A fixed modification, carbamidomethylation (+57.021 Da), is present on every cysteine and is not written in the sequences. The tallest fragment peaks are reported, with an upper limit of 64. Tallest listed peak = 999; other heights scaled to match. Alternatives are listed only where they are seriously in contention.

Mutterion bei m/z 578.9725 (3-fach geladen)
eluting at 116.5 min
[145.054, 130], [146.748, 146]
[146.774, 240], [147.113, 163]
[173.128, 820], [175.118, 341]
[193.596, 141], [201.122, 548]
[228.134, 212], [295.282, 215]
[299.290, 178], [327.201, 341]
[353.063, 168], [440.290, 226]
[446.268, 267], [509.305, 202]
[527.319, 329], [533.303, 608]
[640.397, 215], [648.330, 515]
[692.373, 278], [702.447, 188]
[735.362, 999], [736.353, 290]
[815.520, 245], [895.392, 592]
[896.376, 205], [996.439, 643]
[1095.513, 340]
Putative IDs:
#1 SIVNLLVTCSDSASIR - 99%
Modified residues: only the fixed ones | Formula: C72H127N21O26S | Precursor mass error: -1.4 ppm | Explained intensity: 71% | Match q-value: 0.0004 | Neutral mass: 1733.896 Da
Explained peaks: 175.118: y1, 446.268: y4, 533.303: y5, 648.330: y6, 735.362: y7, 895.392: y8, 996.439: y9, 1095.513: y10, 201.122: b2, 527.319: b5, 640.397: b6, 509.305: b5-H2O, 173.128: a2, 228.134: internal NL, 327.201: internal IVN

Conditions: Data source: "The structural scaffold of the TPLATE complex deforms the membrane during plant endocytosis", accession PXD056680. The sample material stems from Arabidopsis thaliana. Enzyme: trypsin.